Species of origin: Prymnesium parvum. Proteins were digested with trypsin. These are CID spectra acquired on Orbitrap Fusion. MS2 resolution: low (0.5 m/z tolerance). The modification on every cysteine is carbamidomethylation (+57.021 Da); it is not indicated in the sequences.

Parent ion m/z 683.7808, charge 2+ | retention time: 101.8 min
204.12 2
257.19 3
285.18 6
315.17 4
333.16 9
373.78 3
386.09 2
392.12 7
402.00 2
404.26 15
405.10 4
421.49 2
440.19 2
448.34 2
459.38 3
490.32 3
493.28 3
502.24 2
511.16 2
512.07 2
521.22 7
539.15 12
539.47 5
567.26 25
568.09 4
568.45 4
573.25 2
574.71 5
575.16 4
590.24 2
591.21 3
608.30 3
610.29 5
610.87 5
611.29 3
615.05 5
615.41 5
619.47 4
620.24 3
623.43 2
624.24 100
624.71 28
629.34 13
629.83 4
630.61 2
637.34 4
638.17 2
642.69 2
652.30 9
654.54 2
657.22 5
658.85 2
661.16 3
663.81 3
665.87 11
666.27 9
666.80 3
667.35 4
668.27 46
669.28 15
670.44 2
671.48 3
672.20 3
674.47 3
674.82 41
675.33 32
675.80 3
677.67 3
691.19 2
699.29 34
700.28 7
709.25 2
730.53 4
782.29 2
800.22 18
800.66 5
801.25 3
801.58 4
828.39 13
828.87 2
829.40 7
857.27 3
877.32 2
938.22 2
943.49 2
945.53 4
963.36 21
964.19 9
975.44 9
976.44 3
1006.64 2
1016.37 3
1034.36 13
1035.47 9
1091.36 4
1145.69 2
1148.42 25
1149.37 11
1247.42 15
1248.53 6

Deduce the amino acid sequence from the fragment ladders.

The precursor, m/z 683.7808 with charge state 2+, has neutral mass 1365.547 Da.

y series, C-terminal end first, starting from the mass of water plus a proton (19.018):
y? 333.16: +314.14 = a gap consistent with K/Q + W
y? 404.26: +71.10 = A
y? 567.26: +163.00 = Y
y? 668.27: +101.01 = T
y? 828.39: +160.12 = C(+57.02)
y? 975.44: +147.05 = F
Delta (MH+ - last y): 391.11 = a gap (residues unknown)

b fragments, read from the N-terminus, starting with one proton (1.007):
b? 392.12: +391.11 = a gap (residues unknown)
b? 539.15: +147.03 = F
b? 699.29: +160.14 = C(+57.02)
b? 800.22: +100.93 = T
b? 963.36: +163.14 = Y
b? 1034.36: +71.00 = A
b? 1091.36: +57.00 = G
b? 1148.42: +57.06 = G
b? 1247.42: +99.00 = V
Going from the last b ion to the whole peptide (MH+ minus water): 101.12 = T

These singly charged ions give only part of the sequence: [391.11 Da]FCTYAGGVT.

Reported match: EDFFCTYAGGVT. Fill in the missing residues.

391.11 = EDF (calculated 391.138)
Its calculated mass is 1365.555 Da, and the precursor gives 1365.547.

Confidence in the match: confident, 99%
Labelled peaks: 315.17 = y4-H2O, 333.16 = y4, 392.12 = b3, 404.26 = y5, 405.10 = y5 M+1, 511.16 = a4, 521.22 = b4-H2O, 539.15 = b4, 567.26 = y6, 568.09 = y6 M+1, 668.27 = y7, 669.28 = y7 M+1, 674.82 = parent-H2O²⁺, 699.29 = b5, 700.28 = b5 M+1, 782.29 = b6-H2O, 800.22 = b6, 828.39 = y8, 963.36 = b7, 964.19 = b7 M+1, 975.44 = y9, 976.44 = y9 M+1, 1016.37 = b8-H2O, 1034.36 = b8, 1035.47 = b8 M+1, 1091.36 = b9, 1148.42 = b10, 1149.37 = b10 M+1, 1247.42 = b11, 1248.53 = b11 M+1